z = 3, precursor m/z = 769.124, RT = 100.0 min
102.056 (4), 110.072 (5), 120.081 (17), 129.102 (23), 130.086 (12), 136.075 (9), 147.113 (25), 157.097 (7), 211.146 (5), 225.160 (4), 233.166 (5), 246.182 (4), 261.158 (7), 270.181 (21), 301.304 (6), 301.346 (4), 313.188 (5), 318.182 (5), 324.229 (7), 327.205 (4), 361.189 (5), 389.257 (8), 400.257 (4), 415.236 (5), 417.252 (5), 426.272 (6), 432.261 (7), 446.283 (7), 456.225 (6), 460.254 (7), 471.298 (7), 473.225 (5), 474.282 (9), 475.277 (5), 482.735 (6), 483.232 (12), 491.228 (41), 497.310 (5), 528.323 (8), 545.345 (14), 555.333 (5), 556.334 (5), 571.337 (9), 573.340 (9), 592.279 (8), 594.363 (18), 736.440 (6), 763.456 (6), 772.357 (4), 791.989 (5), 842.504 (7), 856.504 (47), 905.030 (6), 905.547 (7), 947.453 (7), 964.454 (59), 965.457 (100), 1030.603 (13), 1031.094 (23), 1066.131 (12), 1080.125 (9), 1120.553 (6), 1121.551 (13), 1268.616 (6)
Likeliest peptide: VPVNLLRAGRIFVFEPPPGVK
ID confidence: probable, 90%
Explained intensity: 29%
Species: Mus musculus
Stretches of unproven order: V1-F14, P18-G19
Ions assigned: b15 2+ at 856.504 | y1 at 147.113 | y1-H2O at 129.102 | y6 at 594.363 | imm(F) at 120.081 | b19 2+ at 1030.603 | y1-NH3 at 130.086 | b20 2+ at 1080.125 | int GRIF at 474.282 | b16 2+ at 905.030 | p-NH3 3+ at 763.456 | y5 at 497.310 | b14 2+ at 791.989 | y2 at 246.182 | int VNL at 327.205 | y4 at 400.257 | imm(E) at 102.056

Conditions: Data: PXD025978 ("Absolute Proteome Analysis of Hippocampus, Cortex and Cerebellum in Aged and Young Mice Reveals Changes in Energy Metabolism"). The origin of the sample is Mus musculus. Recorded for this sample: strain: C57BL/10J; extract: SDS lysate, MED FASP LysC and trypsin digest. Digestion was done with trypsin. The instrument was Q Exactive HF, and the fragmentation method was HCD.